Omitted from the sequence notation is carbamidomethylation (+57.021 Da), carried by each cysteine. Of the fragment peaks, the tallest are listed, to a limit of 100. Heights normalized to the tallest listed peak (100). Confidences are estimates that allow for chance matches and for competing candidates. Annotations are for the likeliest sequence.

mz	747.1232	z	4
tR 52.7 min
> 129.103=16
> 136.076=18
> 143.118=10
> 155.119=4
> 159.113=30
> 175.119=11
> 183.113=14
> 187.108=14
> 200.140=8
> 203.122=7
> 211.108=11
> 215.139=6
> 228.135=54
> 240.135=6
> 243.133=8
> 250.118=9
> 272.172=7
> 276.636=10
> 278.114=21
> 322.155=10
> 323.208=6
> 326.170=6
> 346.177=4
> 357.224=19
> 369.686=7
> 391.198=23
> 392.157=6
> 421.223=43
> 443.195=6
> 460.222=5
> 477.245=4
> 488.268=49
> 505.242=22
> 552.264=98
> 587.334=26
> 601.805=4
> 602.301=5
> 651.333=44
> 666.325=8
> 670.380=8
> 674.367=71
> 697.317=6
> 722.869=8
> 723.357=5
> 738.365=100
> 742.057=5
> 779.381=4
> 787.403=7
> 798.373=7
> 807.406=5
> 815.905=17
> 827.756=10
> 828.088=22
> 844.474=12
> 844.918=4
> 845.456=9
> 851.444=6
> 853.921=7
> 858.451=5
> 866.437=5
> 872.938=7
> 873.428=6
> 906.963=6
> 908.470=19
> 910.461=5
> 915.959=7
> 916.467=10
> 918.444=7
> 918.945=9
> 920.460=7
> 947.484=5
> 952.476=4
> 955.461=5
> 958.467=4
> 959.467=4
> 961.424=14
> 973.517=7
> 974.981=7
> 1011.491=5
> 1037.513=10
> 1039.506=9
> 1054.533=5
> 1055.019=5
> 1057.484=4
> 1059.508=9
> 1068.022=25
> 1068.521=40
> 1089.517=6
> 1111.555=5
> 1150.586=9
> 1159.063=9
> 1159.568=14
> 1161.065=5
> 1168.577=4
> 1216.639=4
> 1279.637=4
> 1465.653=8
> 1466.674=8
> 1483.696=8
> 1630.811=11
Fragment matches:
mz,ion
175.12,y1
322.16,y2
421.22,y3
552.26,y4
276.64,y4(2+)
651.33,y5
326.17,y5(2+)
738.37,y6
369.69,y6(2+)
851.44,y7
908.47,y8
1037.51,y9
1150.59,y10
1279.64,y11
827.76,y22(3+)
228.14,b2
391.20,b3
505.24,b4
602.30,b5
1465.65,b13
853.92,b15(2+)
918.44,b16(2+)
974.98,b17(2+)
1039.51,b18(2+)
1068.02,b19(2+)
357.22,y3-CH4SO
488.27,y4-CH4SO
587.33,y5-CH4SO
674.37,y6-CH4SO
844.47,y8-CH4SO
973.52,y9-CH4SO
211.11,b2-NH3
844.92,b15-H2O(2+)
1059.51,b19-NH3(2+)
1159.06,b21-H2O(2+)
1159.57,b21-NH3(2+)
200.14,a2
477.25,a4
159.11,internal-SV-CO
187.11,internal-SV
215.14,internal-IE-CO
243.13,internal-IE
250.12,internal-NY-CO
278.11,internal-NY
323.21,internal-PPK
392.16,internal-NYN
136.08,imm. Y
828.09,y22(3+) 13C
918.95,b16(2+) 13C
1068.52,b19(2+) 13C
Possible sequences:
1. LNYNPPKDDGSTYKIELEGISVMVM[+15.9949]R (98%)
Elemental formula: C130H209N33O43S2
Calculated monoisotopic mass: 2984.4623 Da
Error: +0.5 ppm
Bonds covered: 16 of 25

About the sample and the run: Material from Homo sapiens was analysed. The protein sample was treated with trypsin for digestion. Fragment ions were generated by HCD.